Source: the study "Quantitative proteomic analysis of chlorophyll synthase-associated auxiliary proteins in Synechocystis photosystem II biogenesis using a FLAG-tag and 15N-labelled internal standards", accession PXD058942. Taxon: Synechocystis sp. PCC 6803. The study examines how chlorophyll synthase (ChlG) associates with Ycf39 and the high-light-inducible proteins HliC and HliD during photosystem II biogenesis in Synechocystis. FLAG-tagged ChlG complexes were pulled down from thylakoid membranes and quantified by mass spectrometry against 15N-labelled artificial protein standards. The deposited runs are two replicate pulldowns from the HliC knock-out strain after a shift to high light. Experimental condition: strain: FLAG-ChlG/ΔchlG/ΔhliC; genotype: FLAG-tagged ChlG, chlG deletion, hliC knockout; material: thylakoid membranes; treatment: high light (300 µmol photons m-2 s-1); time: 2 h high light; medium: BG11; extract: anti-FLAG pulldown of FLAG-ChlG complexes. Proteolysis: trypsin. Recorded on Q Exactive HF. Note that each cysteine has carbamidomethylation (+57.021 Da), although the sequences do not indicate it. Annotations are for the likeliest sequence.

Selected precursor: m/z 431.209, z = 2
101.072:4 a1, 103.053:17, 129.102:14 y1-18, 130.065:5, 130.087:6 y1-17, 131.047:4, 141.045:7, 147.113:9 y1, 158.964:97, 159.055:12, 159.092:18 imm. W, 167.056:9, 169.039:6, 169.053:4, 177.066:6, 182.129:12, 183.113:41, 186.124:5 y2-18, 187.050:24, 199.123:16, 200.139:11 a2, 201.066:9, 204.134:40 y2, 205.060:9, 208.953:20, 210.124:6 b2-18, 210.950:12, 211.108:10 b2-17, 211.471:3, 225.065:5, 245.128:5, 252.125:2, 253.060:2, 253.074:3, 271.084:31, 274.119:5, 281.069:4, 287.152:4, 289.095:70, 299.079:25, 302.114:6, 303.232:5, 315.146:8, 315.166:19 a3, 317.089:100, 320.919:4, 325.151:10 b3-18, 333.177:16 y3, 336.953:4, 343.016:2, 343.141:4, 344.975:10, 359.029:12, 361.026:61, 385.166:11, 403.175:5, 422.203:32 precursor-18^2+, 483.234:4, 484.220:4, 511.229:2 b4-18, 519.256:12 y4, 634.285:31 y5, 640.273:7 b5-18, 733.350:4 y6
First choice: QVDWEGK
Certainty: almost certain, 99%
Also possible: nothing close
Modified residues: none | Molecular formula: C38H56N10O13 | Theoretical neutral mass: 860.4028 Da | Cleavages seen: 6 of 6 | Protein: Photosystem II assembly factor Ycf39 (ycf39, P74429) | Order not fixed by the main ion series: none